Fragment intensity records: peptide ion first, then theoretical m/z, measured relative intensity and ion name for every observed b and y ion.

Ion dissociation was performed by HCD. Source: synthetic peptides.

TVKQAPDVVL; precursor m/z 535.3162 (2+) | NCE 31
132.102;28 "y1"
201.123;20 "b2"
231.170;61 "y2"
329.218;3 "b3"
370.701;26 "b7(2+)"
420.235;19 "b8(2+)"
457.277;7 "b4"
469.769;4 "b9(2+)"
528.314;28 "b5"
542.318;4 "y5"
740.394;76 "b7"
839.462;100 "b8"
869.509;12 "y8"
938.531;8 "b9"

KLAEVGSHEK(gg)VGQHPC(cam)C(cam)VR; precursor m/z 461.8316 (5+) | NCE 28
175.119;3 "y1"
221.637;1 "b4(2+)"
242.186;3 "b2"
313.223;9 "b3"
346.154;22 "y5(2+)"
414.684;7 "y6(2+)"
434.218;3 "y3"
442.266;34 "b4"
476.248;1 "b9(2+)"
507.224;17 "y8(2+)"
538.950;1 "b14(3+)"
540.921;15 "y12(3+)"
541.334;1 "b5"
556.758;8 "y9(2+)"
569.932;34 "y13(3+)"
588.939;100 "y14(3+)"
594.249;4 "y4"
621.962;16 "y15(3+)"
677.827;5 "y10(2+)"
688.655;3 "y17(3+)"
691.301;24 "y5"
742.348;6 "y11(2+)"
810.878;2 "y12(2+)"
828.360;3 "y6"

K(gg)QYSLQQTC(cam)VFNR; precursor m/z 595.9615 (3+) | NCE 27
175.119;12 "y1"
289.162;12 "y2"
311.153;4 "b4(2+)"
348.168;13 "y5(2+)"
367.695;7 "b5(2+)"
371.204;16 "b2"
398.692;14 "y6(2+)"
431.725;14 "b6(2+)"
436.230;63 "y3"
462.721;6 "y7(2+)"
495.754;11 "b7(2+)"
526.751;4 "y8(2+)"
534.267;18 "b3"
535.299;52 "y4"
546.278;17 "b8(2+)"
621.299;40 "b4"
695.329;100 "y5"
734.383;62 "b5"
796.377;98 "y6"
862.442;40 "b6"
924.436;61 "y7"
990.500;10 "b7"
1052.494;6 "y8"
1091.548;6 "b8"

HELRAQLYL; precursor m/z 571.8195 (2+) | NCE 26
132.102;6 "y1"
267.109;22 "b2"
295.165;22 "y2"
368.198;18 "b6(2+)"
380.193;1 "b3"
408.249;2 "y3"
424.741;77 "b7(2+)"
506.272;100 "b8(2+)"
536.294;3 "b4"
607.331;3 "b5"
735.390;13 "b6"
763.446;6 "y6"
848.474;46 "b7"
876.530;38 "y7"
1005.573;40 "y8"
1011.537;12 "b8"

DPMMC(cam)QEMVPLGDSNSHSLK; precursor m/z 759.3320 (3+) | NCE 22
147.113;1 "y1"
213.087;3 "b2"
344.127;10 "b3"
347.229;2 "y3"
386.701;1 "y7(2+)"
472.725;3 "y9(2+)"
475.168;7 "b4"
529.267;1 "y10(2+)"
577.794;100 "y11(2+)"
627.328;6 "y12(2+)"
635.199;4 "b5"
685.363;1 "y6"
692.848;3 "y13(2+)"
757.369;3 "y14(2+)"
763.257;3 "b6"
772.395;3 "y7"
821.399;6 "y15(2+)"
887.422;5 "y8"
892.300;19 "b7"
901.414;23 "y16(2+)"
944.443;18 "y9"
966.934;16 "y17(2+)"
1023.340;26 "b8"
1032.454;5 "y18(2+)"
1057.527;5 "y10"
1122.409;30 "b9"
1154.580;47 "y11"
1253.648;2 "y12"

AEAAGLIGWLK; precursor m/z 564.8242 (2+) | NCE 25
147.113;8 "y1"
201.087;100 "b2"
260.197;9 "y2"
272.124;58 "b3"
343.161;17 "b4"
400.183;5 "b5"
429.266;2 "y8(2+)"
446.276;5 "y3"
464.784;8 "y9(2+)"
503.298;31 "y4"
513.267;10 "b6"
529.306;2 "y10(2+)"
616.382;30 "y5"
626.351;4 "b7"
683.372;1 "b8"
729.466;10 "y6"
786.487;60 "y7"
857.524;36 "y8"
869.452;2 "b9"
928.561;70 "y9"
982.536;1 "b10"

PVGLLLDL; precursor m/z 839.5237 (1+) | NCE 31
197.128;23 "b2"
247.129;4 "y2"
254.150;57 "b3"
360.213;5 "y3"
367.234;100 "b4"
473.297;2 "y4"
480.318;71 "b5"
593.402;23 "b6"
708.429;26 "b7"

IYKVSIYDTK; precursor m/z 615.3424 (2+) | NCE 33
147.113;33 "y1"
248.160;71 "y2"
277.155;11 "b2"
363.187;18 "y3"
405.250;7 "b3"
477.269;20 "y8(2+)"
504.318;20 "b4"
526.251;32 "y4"
558.800;10 "y9(2+)"
591.350;14 "b5"
639.335;13 "y5"
726.367;84 "y6"
825.435;100 "y7"
953.530;64 "y8"
1116.594;25 "y9"

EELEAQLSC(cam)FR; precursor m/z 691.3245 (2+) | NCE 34
175.119;18 "y1"
259.092;57 "b2"
322.187;11 "y2"
372.177;11 "b3"
482.218;16 "y3"
501.219;3 "b4"
569.250;67 "y4"
572.256;2 "b5"
682.334;61 "y5"
810.393;60 "y6"
881.430;100 "y7"
1010.472;60 "y8"
1123.556;29 "y9"
1252.599;1 "y10"

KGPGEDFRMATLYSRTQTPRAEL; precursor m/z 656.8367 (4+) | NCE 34
132.102;8 "y1"
186.124;8 "b2"
444.222;1 "b8(2+)"
570.619;2 "b15(3+)"
579.815;1 "y10(2+)"
584.267;29 "b6"
585.336;5 "y5"
632.004;2 "y16(3+)"
652.327;5 "b12(2+)"
661.347;6 "y11(2+)"
681.026;100 "y17(3+)"
686.383;4 "y6"
717.889;4 "y12(2+)"
719.369;6 "y18(3+)"
762.383;4 "y19(3+)"
768.412;7 "y13(2+)"
777.375;2 "b14(2+)"
781.390;20 "y20(3+)"
803.931;6 "y14(2+)"
813.741;38 "y21(3+)"
832.748;90 "y22(3+)"
869.451;11 "y15(2+)"
915.489;5 "y8"

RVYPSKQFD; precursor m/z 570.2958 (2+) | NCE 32
134.045;10 "y1"
256.177;5 "b2"
281.113;28 "y2"
409.172;4 "y3"
419.240;48 "b3"
430.243;48 "b7(2+)"
503.777;24 "b8(2+)"
516.293;4 "b4"
537.267;3 "y4"
603.325;45 "b5"
624.299;2 "y5"
721.352;9 "y6"
731.420;100 "b6"
859.478;26 "b7"

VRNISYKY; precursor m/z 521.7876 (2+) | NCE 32
182.081;17 "y1"
256.177;4 "b2"
285.672;2 "b5(2+)"
310.176;24 "y2"
370.220;7 "b3"
431.251;3 "b7(2+)"
473.239;2 "y3"
483.304;12 "b4"
560.271;2 "y4"
570.336;48 "b5"
733.399;100 "b6"
787.398;1 "y6"
861.494;20 "b7"

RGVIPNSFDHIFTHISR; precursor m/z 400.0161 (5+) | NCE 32
175.119;10 "y1"
214.130;12 "b2"
256.651;10 "y4(2+)"
262.151;12 "y2"
307.174;4 "y5(2+)"
313.198;100 "b3"
337.523;3 "y8(3+)"
375.235;22 "y3"
380.709;4 "y6(2+)"
426.282;30 "b4"
437.251;4 "y7(2+)"
453.898;2 "y11(3+)"
505.780;8 "y8(2+)"
512.294;16 "y4"
563.294;4 "y9(2+)"
613.342;19 "y5"
636.828;3 "y10(2+)"
680.344;5 "y11(2+)"
737.365;5 "y12(2+)"
760.410;42 "y6"
873.494;15 "y7"
1010.553;3 "y8"
1125.580;2 "y9"

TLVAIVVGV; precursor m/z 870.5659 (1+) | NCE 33
215.139;39 "b2"
314.207;71 "b3"
385.245;100 "b4"
498.329;51 "b5"
597.397;11 "b6"